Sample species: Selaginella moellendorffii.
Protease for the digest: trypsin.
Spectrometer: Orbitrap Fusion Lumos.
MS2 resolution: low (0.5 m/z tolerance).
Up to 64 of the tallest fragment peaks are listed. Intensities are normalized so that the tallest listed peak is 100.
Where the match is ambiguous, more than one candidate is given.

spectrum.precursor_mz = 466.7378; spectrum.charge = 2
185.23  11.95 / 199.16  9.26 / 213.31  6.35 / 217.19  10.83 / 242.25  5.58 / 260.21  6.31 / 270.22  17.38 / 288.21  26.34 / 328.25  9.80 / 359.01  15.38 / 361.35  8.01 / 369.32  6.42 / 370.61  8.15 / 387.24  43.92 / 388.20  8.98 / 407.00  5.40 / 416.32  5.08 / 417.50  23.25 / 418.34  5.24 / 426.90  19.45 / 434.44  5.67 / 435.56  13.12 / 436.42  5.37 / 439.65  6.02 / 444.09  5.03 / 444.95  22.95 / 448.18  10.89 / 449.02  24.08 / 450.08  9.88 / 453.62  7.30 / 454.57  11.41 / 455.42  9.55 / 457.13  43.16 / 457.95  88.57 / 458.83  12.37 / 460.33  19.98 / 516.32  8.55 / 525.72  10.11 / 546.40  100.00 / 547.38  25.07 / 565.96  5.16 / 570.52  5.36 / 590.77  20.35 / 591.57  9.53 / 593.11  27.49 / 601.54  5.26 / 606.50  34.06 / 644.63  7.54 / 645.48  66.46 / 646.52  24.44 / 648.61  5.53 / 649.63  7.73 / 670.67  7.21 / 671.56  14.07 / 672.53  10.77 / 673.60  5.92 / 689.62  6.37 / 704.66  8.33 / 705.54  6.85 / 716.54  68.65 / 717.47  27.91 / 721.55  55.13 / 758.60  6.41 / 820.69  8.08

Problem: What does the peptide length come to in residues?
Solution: 8 amino acid residues.

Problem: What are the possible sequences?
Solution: DTAVEELR [99%]

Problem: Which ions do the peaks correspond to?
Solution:
b2-18: 199.16
b2: 217.19
a3: 260.21
b3-18: 270.22
b3 or y2: 288.21
y6^2: 359.01
b4-18: 369.32
b4: 387.24
b4 iso1: 388.20
precursor-18^2: 457.95
b5: 516.32
y4: 546.40
y4 iso1: 547.38
y5: 645.48
y5 iso1: 646.52
y6: 716.54
y6 iso1: 717.47
b7: 758.60

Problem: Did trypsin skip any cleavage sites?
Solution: None were missed.

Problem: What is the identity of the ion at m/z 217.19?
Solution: The signal at m/z 217.19 corresponds to b2, namely the first 2 residues (DT), charge 1+.